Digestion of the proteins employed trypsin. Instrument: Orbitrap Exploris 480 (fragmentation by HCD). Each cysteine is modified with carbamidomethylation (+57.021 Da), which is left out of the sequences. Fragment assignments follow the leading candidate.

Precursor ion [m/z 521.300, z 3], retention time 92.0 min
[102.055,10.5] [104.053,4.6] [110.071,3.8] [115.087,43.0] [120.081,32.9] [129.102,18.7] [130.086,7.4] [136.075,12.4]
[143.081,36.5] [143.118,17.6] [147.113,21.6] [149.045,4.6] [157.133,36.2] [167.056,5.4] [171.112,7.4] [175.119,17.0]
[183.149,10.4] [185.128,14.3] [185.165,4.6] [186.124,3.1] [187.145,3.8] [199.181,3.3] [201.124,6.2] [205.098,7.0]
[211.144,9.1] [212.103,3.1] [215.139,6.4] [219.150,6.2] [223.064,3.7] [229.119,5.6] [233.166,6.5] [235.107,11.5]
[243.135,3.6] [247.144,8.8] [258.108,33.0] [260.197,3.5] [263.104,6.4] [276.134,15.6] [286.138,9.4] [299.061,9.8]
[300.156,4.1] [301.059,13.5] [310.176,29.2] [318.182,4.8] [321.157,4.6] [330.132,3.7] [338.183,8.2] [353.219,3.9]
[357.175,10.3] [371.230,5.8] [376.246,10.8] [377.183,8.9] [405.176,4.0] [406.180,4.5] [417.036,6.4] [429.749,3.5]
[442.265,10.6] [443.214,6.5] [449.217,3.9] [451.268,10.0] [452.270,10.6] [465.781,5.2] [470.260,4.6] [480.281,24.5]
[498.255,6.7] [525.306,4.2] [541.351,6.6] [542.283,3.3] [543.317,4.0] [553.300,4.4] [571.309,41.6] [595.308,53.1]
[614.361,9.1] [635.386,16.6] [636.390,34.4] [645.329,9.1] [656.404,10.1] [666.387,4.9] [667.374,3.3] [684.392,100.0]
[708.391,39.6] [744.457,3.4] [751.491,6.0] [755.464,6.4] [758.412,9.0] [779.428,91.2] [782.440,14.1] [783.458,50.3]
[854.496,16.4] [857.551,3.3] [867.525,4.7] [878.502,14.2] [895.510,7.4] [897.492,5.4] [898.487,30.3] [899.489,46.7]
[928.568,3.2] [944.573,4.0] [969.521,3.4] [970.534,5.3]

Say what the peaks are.
y(1): 147.11
y(2): 310.18
y(4): 480.28
y(5): 595.31
y(6): 708.39
y(7): 779.43
y(8): 878.50
b(3): 371.23
b(4): 442.27
b(5): 571.31
b(6): 684.39
b(7): 783.46
b(8): 854.50
y(1)-H2O: 129.10
y(1)-NH3: 130.09
b(3)-H2O: 353.22
b(5)-H2O: 553.30
b(6)-H2O: 666.39
a(7): 755.46
internal IDG: 286.14
internal AID: 300.16
internal AIDG: 357.18
internal LEAE: 443.21
imm(E): 102.06
imm(Y): 136.08

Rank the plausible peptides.
KLEAELVAIDGIYK, probability 0.99
Further peaks fit a co-eluting peptide: AADFLAIYR (2+, m/z 520.28): b(2) 143.08, y(1) 175.12, b(3) 258.11, y(2) 338.18, b(4) 405.18, y(3) 451.27, y(5) 635.39